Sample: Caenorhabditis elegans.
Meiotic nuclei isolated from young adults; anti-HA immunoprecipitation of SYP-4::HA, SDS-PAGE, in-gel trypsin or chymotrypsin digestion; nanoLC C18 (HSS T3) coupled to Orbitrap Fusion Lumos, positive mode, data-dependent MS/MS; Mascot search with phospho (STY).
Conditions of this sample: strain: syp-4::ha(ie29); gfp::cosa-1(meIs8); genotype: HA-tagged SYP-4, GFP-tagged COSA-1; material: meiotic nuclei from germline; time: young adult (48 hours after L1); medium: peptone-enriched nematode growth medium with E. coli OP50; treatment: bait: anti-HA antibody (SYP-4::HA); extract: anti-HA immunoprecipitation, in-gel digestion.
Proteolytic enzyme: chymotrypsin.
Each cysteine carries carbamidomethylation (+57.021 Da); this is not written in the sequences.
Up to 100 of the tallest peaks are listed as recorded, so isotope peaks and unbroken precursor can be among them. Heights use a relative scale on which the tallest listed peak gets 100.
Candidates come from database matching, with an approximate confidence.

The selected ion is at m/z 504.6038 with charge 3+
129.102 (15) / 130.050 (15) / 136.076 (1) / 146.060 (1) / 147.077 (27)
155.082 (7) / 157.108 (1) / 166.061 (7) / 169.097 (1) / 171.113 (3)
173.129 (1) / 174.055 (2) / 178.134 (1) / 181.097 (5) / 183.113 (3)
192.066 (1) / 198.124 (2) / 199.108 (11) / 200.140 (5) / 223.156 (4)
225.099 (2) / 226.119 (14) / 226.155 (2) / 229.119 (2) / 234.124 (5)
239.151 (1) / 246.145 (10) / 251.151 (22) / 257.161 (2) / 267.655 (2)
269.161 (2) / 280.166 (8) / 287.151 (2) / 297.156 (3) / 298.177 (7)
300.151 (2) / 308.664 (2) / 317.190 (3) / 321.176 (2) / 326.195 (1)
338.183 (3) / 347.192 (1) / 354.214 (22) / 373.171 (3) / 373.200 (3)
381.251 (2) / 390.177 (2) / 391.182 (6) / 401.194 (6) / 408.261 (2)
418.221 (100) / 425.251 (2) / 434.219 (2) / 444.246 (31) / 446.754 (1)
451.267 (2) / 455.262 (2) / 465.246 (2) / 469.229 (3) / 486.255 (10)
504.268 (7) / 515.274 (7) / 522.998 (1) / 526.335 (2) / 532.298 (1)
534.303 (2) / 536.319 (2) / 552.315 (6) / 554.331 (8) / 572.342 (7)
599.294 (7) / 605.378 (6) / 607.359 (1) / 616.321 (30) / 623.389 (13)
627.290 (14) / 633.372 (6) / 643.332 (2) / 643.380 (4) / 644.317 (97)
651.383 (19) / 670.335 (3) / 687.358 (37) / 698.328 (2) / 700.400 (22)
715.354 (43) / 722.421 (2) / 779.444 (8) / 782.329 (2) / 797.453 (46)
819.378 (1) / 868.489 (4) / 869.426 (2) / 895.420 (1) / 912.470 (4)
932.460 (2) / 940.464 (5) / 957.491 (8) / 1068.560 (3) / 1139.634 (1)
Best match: RFNPEAPGAKPTVQ
How sure: 99%
Could also be: none
Modifications: none; Molecular formula: C67H106N20O20; Calculated mass: 1510.7892 Da; Matched intensity: 74%; Bonds covered: 11 of 13; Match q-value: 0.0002; Protein match: Succinate dehydrogenase [ubiquinone] iron-sulfur subunit, mitochondrial (sdhb-1, Q09545); Measured neutral mass: 1510.790 Da; Order not shown by the fragments: R1-N3
Ion assignments:
- y1, 147.077
- y2, 246.145
- y3, 347.192
- y4, 444.246
- y5, 572.342
- y6, 643.380
- y7, 700.400
- y8, 797.453
- y9, 868.489
- b3, 418.221
- b4, 515.274
- b5, 644.317
- b6, 715.354
- b8, 869.426
- b9, 940.464
- b10, 1068.560
- y1-17, 130.050
- y2-17, 229.119
- y5-18, 554.331
- y8-18, 779.444
- b2-17, 287.151
- b3-17, 401.194
- b5-17, 627.290
- b6-17, 698.328
- a5, 616.321
- a6, 687.358
- a9, 912.470
- PG internal, 155.082
- AP internal, 169.097
- PT-28 internal, 171.113
- PT-18 internal, 181.097
- PT internal, 199.108
- AK internal, 200.140
- APG internal, 226.119
- KP internal, 226.155
- GAK internal, 257.161
- PTV-18 internal, 280.166
- APGA internal, 297.156
- PTV internal, 298.177
- PGAK internal, 354.214
- PGAKP internal, 451.267
- PGAKPT internal, 552.315